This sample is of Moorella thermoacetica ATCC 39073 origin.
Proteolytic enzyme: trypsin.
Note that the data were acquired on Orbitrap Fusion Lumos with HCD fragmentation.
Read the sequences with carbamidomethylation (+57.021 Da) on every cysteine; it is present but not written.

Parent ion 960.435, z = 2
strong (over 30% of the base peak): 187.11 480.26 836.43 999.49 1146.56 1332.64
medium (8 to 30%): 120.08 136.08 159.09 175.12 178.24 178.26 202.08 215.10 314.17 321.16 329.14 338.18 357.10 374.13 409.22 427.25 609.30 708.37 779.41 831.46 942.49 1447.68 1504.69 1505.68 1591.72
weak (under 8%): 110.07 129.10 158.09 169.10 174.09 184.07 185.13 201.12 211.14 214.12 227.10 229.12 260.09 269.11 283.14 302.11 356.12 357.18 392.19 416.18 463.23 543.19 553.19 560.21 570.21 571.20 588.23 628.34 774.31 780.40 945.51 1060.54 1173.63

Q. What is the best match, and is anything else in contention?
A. DVNSGDWFYGAVEAAYR
ID confidence: confident
Next best: none found

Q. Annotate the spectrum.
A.
175.12 → y1
338.18 → y2
409.22 → y3
480.26 → y4
609.30 → y5
708.37 → y6
779.41 → y7
836.43 → y8
999.49 → y9
1146.56 → y10
1332.64 → y11
1447.68 → y12
1504.69 → y13
1591.72 → y14
215.10 → b2
329.14 → b3
416.18 → b4
588.23 → b6
774.31 → b7
158.09 → y1-NH3
321.16 → y2-NH3
392.19 → y3-NH3
463.23 → y4-NH3
570.21 → b6-H2O
571.20 → b6-NH3
187.11 → a2
174.09 → NS-CO internal
184.07 → NS-H2O internal
201.12 → VE-CO internal
202.08 → NS internal
214.12 → VN internal
229.12 → VE internal
260.09 → SGD internal
302.11 → DW internal
357.18 → GAVE internal
374.13 → NSGD internal
120.08 → imm(F)
136.08 → imm(Y)
159.09 → imm(W)
1505.68 → y13 M+1

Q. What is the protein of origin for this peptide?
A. SLH domain-containing protein (Moth_2341, Q2RG12), residues 432 to 448.